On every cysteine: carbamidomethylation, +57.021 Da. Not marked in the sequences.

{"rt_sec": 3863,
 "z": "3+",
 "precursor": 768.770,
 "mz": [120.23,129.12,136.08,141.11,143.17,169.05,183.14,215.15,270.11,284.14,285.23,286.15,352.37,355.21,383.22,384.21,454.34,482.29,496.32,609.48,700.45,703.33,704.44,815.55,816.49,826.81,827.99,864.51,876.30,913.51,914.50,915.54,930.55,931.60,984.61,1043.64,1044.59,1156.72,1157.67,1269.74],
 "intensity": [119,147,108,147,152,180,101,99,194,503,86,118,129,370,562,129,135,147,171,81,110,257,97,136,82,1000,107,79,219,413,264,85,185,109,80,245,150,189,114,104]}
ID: GLPADVVPGDILLLDDGRVQLK picked at isotope +1
Estimated confidence: 90%
Close rivals: none close
Formula: C103H175N27O32; Calculated mass: 2302.2896 Da; From protein: Pyruvate kinase II (pykA, P21599); Protein positions: 116-137; Organism: Escherichia coli; Observed mass: 2303.288 Da (M+1 peak); Order not shown by the fragments: G1-D5, P8-I11, G17-K22
What each peak is: 700.45 = y6; 815.55 = y7; 930.55 = y8; 1043.64 = y9; 1156.72 = y10; 1269.74 = y11; 826.81 = y15++; 876.30 = y16++; 454.34 = b5; 129.12 = y1-H2O; 913.51 = y8-NH3; 143.17 = a2; 816.49 = y7 iso1; 914.50 = y8-NH3 iso1; 931.60 = y8 iso1; 1044.59 = y9 iso1; 1157.67 = y10 iso1

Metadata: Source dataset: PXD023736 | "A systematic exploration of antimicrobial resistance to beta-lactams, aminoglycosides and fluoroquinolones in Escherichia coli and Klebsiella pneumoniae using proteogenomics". The sample derives from Escherichia coli. Clinical Escherichia coli and Klebsiella pneumoniae isolates were profiled by whole genome sequencing, broth microdilution susceptibility testing and shotgun proteomics to see which antimicrobial resistance proteins can be detected by LC-MS/MS and explain resistance to beta-lactams, aminoglycosides and fluoroquinolones. Protein abundances, including porins, were compared between resistant and susceptible isolates. Experimental condition: material: cell pellet; medium: Mueller-Hinton II broth; time: overnight culture. Digestion: trypsin. The instrument in this experiment was Orbitrap Fusion Lumos; ions were fragmented by HCD. Low-resolution MS/MS; allow 0.5 m/z on fragment masses.